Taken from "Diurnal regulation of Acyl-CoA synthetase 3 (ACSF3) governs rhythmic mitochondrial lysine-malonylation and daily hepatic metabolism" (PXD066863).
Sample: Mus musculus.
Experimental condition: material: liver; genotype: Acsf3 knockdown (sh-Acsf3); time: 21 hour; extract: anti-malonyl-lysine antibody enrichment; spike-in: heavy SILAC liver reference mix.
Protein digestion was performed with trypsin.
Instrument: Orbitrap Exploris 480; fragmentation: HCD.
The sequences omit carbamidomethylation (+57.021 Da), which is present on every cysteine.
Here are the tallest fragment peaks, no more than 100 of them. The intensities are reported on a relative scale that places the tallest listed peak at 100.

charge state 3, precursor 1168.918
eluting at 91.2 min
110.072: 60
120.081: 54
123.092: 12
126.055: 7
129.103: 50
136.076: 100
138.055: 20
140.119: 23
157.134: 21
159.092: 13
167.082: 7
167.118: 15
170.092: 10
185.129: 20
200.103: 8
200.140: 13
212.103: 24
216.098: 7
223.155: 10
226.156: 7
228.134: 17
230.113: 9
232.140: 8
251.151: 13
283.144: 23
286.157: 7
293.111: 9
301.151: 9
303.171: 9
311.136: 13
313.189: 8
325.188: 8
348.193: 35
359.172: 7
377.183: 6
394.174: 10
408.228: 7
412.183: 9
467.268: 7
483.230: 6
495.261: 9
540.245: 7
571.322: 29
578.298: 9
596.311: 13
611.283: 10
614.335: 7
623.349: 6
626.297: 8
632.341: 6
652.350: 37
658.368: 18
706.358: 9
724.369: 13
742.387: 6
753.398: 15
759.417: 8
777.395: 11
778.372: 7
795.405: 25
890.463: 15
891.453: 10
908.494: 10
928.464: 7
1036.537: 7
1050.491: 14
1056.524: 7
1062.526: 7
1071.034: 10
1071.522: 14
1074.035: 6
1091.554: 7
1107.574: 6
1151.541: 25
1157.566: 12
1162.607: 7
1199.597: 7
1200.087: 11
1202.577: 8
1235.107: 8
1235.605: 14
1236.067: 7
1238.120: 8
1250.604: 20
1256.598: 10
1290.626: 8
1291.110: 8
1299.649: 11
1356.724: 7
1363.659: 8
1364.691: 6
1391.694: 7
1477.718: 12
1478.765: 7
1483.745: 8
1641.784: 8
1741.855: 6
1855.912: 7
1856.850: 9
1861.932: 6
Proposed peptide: AIYFTQALQAGTVWVNTYNIVTCHTPFGGFK
Chance of being right: 99%
Next best: nothing close
Theoretical neutral mass: 3503.7336 Da
Matched intensity: 66%
Cleavages seen: 21 of 30
Protein match: Aldehyde dehydrogenase X, mitochondrial (Aldh1b1, Q9CZS1)
Protein positions: 458-488
Organism: Mus musculus
Neutral mass: 3503.732 Da
Order not fixed by the main ion series: A1-I2, G11-V13, W14-V15, T17-Y18, P26-F27, G28-K31
Fragment ions: 110.072 (immonium H) | 120.081 (immonium F) | 129.103 (y1-H2O) | 136.076 (immonium Y) | 157.134 (a2) | 159.092 (immonium W) | 167.118 (b2-H2O) | 185.129 (b2) | 200.103 (int(QA)) | 200.140 (int(NI-CO)) | 212.103 (int(TQ-H2O)) | 216.098 (int(NT)) | 228.134 (int(NI)) | 230.113 (int(TQ)) | 283.144 (int(TQA-H2O)) | 286.157 (int(VW)) | 301.151 (int(TQA)) | 313.189 (int(QAL)) | 348.193 (b3) | 359.172 (int(PFGG)) | 377.183 (int(FTQ)) | 408.228 (y4) | 467.268 (a4) | 495.261 (b4) | 540.245 (int(YFTQ)) | 578.298 (b5-H2O) | 596.311 (b5) | 652.350 (y6) | 706.358 (b6-H2O) | 724.369 (b6) | 753.398 (y7) | 777.395 (b7-H2O) | 778.372 (b7-NH3) | 795.405 (b7) | 890.463 (y8) | 891.453 (b8-NH3) | 908.494 (b8) | 928.464 (y16²⁺) | 1036.537 (b9) | 1050.491 (y9) | 1062.526 (y18-NH3²⁺) | 1071.034 (y18²⁺) | 1107.574 (b10) | 1151.541 (y10) | 1199.597 (y21²⁺) | 1235.107 (y22²⁺) | 1235.605 (y22²⁺ 13C) | 1250.604 (y11) | 1290.626 (y23-NH3²⁺) | 1363.659 (y12) | 1477.718 (y13) | 1741.855 (y15) | 1855.912 (y16)